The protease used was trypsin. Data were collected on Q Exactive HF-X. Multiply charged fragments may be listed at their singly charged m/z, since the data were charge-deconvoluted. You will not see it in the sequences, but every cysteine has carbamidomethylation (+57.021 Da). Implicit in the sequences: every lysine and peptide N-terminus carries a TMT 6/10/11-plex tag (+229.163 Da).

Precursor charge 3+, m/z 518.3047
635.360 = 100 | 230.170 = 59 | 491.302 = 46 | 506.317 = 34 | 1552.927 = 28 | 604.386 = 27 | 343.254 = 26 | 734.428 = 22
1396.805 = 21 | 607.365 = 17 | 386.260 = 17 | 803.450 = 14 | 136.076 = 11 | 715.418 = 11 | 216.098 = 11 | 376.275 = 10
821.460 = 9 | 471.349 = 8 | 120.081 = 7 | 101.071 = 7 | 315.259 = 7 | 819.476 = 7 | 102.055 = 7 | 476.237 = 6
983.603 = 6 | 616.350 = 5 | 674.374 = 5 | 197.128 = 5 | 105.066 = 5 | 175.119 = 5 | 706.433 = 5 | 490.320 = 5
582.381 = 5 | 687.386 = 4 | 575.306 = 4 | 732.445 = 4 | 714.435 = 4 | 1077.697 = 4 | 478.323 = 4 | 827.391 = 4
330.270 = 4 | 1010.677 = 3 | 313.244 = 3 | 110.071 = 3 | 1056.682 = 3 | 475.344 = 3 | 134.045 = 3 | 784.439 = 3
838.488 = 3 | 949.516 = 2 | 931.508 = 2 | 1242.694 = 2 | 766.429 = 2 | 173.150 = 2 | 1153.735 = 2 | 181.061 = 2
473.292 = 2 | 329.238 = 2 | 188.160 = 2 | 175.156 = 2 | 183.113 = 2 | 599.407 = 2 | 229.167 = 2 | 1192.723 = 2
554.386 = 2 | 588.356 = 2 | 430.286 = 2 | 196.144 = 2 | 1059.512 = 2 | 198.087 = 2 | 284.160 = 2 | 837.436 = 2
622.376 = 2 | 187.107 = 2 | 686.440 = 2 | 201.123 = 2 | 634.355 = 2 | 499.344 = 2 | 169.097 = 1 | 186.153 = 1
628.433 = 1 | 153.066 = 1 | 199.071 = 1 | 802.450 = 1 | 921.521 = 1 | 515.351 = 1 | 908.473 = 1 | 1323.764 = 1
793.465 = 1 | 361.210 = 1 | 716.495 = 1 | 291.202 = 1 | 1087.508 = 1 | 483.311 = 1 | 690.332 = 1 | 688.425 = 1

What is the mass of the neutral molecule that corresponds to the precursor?
Computed: 1551.892 Da. Method: (m/z − 1.00728) × 3.

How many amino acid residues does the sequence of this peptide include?
The peptide has 9 residues.

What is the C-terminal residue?
It is aspartate (D).

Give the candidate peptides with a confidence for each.
LYEVSQLKD (confident)

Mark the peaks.
y1: 134.045
y2: 491.302
y3: 604.386
y4: 732.445
y5: 819.476
b1: 343.254
b2: 506.317
b3: 635.360
b4: 734.428
b5: 821.460
b6: 949.516
y2-H2O: 473.292
y4-H2O: 714.435
y4-NH3: 715.418
y5-NH3: 802.450
b5-H2O: 803.450
b6-H2O: 931.508
a1: 315.259
a2: 478.323
a3: 607.365
a4: 706.433
a5: 793.465
a6: 921.521
internal VS-H2O: 169.097
internal VS: 187.107
internal SQ-H2O: 198.087
internal SQ: 216.098
internal LK: 471.349
internal QLK: 599.407
internal SQLK: 686.440
immonium Q: 101.071
immonium E: 102.055
immonium Y: 136.076
tag ion: 230.170

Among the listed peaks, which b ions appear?
b1, b2, b3, b4, b5 and b6.